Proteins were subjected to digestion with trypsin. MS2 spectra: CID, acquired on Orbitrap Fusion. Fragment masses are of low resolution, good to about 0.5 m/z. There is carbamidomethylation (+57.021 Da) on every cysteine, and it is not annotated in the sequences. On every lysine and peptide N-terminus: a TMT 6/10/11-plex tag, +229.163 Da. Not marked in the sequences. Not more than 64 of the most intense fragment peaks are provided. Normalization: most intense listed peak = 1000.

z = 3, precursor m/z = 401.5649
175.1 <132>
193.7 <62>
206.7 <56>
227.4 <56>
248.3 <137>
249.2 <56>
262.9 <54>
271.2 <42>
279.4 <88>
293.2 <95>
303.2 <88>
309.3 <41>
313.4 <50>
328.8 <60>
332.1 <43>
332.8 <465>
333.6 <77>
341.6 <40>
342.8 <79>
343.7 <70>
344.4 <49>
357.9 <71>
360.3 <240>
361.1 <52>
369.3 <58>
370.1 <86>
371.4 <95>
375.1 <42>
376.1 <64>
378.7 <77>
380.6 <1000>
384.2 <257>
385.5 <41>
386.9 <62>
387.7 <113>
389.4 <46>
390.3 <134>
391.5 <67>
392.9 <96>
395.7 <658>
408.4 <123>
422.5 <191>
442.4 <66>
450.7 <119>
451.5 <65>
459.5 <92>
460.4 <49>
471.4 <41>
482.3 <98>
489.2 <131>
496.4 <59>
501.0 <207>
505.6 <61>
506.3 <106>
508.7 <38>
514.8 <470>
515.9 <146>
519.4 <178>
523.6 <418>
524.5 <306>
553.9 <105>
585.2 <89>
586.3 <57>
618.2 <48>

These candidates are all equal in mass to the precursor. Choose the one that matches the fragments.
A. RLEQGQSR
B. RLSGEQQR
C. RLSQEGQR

RLSQEGQR, labeled C.

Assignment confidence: very high
Labelled peaks: 175.1 -> y1, 303.2 -> y2, 360.3 -> y3, 489.2 -> y4, 422.5 -> b5 2+, 450.7 -> b6 2+, 514.8 -> b7 2+, 482.3 -> b2-NH3, 395.7 -> prec-H2O 3+, 361.1 -> y3 isotope